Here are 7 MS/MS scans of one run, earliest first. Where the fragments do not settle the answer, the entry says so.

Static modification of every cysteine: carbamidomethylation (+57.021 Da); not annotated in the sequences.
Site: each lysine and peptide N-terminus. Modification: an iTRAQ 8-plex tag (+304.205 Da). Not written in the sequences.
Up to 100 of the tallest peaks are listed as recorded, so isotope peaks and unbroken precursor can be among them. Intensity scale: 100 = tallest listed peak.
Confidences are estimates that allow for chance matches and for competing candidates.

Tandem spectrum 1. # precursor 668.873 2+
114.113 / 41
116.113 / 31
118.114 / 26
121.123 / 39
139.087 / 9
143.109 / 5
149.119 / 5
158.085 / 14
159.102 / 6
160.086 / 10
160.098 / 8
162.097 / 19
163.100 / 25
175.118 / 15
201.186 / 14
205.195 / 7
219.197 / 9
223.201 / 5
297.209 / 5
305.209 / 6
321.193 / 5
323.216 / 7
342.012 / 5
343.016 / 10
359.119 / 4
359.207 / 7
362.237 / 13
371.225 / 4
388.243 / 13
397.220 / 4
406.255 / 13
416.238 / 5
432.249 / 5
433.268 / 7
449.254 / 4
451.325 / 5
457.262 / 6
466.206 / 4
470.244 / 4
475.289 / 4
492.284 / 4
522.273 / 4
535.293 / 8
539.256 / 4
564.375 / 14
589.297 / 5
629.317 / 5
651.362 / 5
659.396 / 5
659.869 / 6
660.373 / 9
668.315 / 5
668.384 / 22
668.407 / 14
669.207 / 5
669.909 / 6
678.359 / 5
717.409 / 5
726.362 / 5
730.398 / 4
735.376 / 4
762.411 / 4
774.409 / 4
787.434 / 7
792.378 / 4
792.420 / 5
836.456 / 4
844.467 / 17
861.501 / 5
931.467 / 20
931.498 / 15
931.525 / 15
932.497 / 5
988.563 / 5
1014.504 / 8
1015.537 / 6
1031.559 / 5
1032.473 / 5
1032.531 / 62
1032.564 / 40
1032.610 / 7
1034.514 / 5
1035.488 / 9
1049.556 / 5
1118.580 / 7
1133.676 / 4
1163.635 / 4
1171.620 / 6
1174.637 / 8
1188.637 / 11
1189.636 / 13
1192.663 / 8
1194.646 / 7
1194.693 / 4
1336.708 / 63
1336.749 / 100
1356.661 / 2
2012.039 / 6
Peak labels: 175.118 = y1 | 432.249 = y4 | 659.396 = y7 | 787.434 = y9 | 844.467 = y10 | 931.498 = y11 | 406.255 = b1 | 678.359 = b5 | 792.420 = b7 | 1049.556 = b10 | 321.193 = y7-18^2+ | 475.289 = b2-18 | 774.409 = b7-18 | 1031.559 = b10-18 | 659.869 = precursor-18^2+ | 660.373 = precursor-17^2+ | 1336.749 = precursor | 114.113 = reporter ion | 116.113 = reporter ion | 118.114 = reporter ion | 121.123 = reporter ion | 932.497 = y11 M+1
Hits:
- TSGGAGGLGSLR	90%

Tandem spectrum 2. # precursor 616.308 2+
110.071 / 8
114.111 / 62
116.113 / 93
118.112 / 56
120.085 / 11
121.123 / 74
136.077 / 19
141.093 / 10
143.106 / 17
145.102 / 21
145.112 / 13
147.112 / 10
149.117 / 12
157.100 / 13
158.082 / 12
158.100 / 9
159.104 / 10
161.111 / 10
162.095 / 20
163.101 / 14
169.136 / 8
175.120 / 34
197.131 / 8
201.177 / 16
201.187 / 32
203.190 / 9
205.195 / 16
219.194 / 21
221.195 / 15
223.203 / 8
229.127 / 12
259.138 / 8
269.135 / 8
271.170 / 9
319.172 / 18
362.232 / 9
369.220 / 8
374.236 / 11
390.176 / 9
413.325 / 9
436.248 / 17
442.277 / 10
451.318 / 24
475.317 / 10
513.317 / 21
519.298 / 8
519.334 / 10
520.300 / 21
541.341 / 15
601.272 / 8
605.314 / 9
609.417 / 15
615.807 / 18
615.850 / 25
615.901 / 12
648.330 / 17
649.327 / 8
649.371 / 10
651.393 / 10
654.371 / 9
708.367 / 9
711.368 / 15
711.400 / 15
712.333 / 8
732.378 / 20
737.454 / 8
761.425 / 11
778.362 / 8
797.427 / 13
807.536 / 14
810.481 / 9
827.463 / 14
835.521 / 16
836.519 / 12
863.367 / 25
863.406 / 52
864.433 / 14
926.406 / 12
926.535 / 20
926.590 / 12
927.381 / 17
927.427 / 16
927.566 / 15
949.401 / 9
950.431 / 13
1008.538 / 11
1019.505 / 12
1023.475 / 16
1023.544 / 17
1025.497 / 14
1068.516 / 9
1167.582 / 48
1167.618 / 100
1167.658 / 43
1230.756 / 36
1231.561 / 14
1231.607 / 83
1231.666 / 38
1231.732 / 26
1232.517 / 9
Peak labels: 175.120 = y1 | 520.300 = y4 | 436.248 = b1 | 712.333 = b3 | 259.138 = y2-17 | 390.176 = y3-17 | 778.362 = y6-18 | 648.330 = b3-64 | 114.111 = reporter ion | 116.113 = reporter ion | 118.112 = reporter ion | 121.123 = reporter ion
Hits:
- MM(ox)EIMTR	80%

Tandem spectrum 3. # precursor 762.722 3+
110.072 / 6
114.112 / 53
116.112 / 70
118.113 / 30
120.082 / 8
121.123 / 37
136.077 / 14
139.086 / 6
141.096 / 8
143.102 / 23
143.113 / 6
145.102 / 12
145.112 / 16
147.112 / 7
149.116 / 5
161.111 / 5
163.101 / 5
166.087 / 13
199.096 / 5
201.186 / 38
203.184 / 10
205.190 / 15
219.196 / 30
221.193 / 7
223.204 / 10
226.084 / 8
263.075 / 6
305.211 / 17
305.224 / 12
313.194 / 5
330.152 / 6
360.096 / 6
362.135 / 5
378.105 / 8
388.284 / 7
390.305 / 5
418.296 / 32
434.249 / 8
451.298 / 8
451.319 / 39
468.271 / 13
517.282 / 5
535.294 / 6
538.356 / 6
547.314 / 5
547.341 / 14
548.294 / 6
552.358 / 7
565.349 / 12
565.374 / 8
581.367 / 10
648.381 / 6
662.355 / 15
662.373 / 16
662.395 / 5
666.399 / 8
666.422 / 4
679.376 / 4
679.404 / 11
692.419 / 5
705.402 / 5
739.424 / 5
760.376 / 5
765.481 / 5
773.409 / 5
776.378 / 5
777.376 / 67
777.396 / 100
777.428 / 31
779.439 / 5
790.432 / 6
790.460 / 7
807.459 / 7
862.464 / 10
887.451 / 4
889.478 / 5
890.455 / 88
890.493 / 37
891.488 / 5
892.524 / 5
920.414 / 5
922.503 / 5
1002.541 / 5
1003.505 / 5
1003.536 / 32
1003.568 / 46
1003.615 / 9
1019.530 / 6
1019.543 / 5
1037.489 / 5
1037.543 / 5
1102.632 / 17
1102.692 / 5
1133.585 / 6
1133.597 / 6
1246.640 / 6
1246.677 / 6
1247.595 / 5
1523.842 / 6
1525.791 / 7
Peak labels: 451.319 = y1 | 565.374 = y2 | 679.404 = y3 | 807.459 = y4 | 922.503 = y5 | 418.296 = b1 | 547.341 = b2 | 662.373 = b3 | 777.396 = b4 | 890.493 = b5 | 1003.568 = b6 | 1102.632 = b7 | 790.432 = y4-17 | 390.305 = a1 | 305.211 = tag ion | 114.112 = reporter ion | 116.112 = reporter ion | 118.113 = reporter ion | 891.488 = b5 M+1
Hits:
- LEDDILVM(ox)DDQNNK	99%

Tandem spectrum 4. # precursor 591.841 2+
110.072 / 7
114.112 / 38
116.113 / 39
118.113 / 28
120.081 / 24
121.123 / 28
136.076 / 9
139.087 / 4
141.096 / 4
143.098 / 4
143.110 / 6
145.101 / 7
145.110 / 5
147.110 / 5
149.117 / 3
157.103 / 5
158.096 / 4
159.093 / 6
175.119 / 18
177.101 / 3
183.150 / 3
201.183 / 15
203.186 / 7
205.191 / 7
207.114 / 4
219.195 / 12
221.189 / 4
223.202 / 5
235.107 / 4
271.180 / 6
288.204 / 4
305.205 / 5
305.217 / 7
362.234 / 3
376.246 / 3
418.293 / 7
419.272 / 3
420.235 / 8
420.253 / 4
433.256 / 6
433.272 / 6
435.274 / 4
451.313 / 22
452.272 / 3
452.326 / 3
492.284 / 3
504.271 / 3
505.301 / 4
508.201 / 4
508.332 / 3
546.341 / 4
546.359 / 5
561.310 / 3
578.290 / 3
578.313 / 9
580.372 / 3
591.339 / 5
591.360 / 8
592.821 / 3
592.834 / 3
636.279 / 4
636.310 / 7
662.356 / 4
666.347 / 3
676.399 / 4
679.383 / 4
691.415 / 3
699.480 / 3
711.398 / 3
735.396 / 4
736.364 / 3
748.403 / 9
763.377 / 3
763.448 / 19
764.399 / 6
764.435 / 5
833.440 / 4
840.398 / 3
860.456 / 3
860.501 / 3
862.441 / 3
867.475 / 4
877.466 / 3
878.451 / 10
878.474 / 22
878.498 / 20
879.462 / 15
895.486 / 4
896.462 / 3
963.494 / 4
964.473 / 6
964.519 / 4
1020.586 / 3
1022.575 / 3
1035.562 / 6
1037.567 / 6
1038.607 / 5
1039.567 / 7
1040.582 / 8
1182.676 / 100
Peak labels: 175.119 = y1 | 288.204 = y2 | 435.274 = y3 | 763.448 = y7 | 420.235 = b1 | 578.313 = b3 | 895.486 = b6 | 271.180 = y2-17 | 877.466 = b6-18 | 1182.676 = precursor | 114.112 = reporter ion | 116.113 = reporter ion | 118.113 = reporter ion | 121.123 = reporter ion
Hits:
- DSALGFLR	90%

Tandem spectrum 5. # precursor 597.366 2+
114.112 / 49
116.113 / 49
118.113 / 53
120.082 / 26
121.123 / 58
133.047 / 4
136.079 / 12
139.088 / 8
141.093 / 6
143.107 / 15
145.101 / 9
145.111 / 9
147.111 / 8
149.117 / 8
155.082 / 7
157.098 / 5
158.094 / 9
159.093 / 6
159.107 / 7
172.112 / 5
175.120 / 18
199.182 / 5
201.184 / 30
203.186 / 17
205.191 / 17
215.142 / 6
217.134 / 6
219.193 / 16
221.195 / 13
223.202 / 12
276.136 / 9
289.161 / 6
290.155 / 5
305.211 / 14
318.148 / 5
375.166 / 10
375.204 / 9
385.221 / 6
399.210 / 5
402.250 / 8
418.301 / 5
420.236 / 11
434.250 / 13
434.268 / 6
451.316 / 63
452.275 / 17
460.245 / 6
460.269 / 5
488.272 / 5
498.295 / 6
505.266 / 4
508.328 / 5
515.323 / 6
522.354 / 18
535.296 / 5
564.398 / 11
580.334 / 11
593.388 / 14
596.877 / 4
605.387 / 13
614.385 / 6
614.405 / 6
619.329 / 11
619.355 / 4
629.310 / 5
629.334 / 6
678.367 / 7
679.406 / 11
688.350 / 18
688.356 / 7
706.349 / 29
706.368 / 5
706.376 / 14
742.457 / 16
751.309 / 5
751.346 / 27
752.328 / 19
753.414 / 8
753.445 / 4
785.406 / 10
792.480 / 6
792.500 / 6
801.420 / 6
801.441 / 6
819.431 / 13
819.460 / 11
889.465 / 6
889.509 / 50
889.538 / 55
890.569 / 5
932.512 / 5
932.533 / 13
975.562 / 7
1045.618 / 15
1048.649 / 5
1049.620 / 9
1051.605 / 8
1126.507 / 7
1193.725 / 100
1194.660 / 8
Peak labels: 175.120 = y1 | 289.161 = y3 | 402.250 = y4 | 515.323 = y5 | 614.405 = y6 | 742.457 = y7 | 452.275 = b1 | 580.334 = b2 | 679.406 = b3 | 792.500 = b4 | 158.094 = y1-17 | 385.221 = y4-17 | 498.295 = y5-17 | 1193.725 = precursor | 305.211 = tag ion | 114.112 = reporter ion | 116.113 = reporter ion | 118.113 = reporter ion | 121.123 = reporter ion
Hits:
- FQVIIGGR	90%

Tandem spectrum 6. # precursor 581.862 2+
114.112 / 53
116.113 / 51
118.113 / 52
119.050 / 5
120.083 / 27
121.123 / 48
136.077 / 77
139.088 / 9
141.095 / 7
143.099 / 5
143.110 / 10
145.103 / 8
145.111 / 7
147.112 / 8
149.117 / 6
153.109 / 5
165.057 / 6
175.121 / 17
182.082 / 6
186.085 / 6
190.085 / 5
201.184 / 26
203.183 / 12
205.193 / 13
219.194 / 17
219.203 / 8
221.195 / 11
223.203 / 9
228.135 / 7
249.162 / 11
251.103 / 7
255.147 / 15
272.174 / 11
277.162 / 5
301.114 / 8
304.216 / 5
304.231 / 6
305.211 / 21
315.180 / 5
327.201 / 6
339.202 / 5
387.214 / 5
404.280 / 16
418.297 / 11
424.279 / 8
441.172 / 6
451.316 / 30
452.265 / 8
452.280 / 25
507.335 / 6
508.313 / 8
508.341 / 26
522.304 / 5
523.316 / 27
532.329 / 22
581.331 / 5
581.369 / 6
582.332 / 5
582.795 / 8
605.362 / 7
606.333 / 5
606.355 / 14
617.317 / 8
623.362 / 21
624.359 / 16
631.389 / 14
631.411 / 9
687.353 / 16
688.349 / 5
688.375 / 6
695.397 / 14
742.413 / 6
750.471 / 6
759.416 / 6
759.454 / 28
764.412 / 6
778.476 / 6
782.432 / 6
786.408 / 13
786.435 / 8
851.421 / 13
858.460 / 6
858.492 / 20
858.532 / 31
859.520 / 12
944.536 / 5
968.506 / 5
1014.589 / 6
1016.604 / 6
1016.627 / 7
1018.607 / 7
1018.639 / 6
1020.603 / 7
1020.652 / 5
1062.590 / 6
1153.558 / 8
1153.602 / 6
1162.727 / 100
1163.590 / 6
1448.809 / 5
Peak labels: 175.121 = y1 | 272.174 = y2 | 631.389 = y5 | 759.454 = y6 | 404.280 = b1 | 532.329 = b2 | 631.411 = b3 | 778.476 = b4 | 255.147 = y2-17 | 742.413 = y6-17 | 1162.727 = precursor | 305.211 = tag ion | 114.112 = reporter ion | 116.113 = reporter ion | 118.113 = reporter ion | 121.123 = reporter ion
Hits:
- VQVFLPR	90%

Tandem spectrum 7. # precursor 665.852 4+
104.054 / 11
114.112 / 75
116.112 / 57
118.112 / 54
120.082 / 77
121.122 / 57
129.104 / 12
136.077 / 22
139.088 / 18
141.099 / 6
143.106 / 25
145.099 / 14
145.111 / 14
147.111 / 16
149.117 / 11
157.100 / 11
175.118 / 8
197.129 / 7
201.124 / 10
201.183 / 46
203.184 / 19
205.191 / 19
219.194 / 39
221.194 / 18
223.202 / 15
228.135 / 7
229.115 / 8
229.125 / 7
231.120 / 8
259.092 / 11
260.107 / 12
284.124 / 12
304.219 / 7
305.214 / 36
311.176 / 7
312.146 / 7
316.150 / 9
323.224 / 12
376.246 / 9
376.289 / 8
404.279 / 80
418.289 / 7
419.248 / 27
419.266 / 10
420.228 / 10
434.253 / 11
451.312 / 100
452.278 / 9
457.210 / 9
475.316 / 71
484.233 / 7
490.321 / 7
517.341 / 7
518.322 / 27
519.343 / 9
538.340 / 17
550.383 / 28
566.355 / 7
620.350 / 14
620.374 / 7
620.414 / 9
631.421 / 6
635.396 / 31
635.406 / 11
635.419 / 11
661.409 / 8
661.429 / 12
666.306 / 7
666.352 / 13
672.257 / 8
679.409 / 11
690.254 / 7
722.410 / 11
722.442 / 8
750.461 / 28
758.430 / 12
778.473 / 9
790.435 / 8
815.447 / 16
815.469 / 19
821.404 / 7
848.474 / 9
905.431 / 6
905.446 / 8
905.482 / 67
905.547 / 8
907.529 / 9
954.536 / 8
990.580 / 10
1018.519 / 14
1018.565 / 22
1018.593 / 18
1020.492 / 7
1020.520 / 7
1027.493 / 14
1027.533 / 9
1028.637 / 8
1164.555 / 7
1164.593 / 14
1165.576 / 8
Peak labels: 451.312 = y1 | 538.340 = y2 | 635.406 = y3 | 722.442 = y4 | 954.536 = y6 | 404.279 = b1 | 475.316 = b2 | 758.430 = b5 | 815.447 = b6 | 1164.593 = b9 | 376.289 = a1 | 284.124 = PAD internal | 316.150 = SDL internal | 104.054 = imm M | 305.214 = tag ion | 114.112 = reporter ion | 116.112 = reporter ion | 118.112 = reporter ion | 121.122 = reporter ion
Hits:
- VAPADGFSDLAMQVMTSPSK	99%

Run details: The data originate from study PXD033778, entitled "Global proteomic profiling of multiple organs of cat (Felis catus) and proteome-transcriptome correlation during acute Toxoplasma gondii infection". The sample comes from Felis catus. Recorded for this sample: time: 7 days post-infection. Proteolysis was carried out with trypsin. The measurements were made on TripleTOF 5600.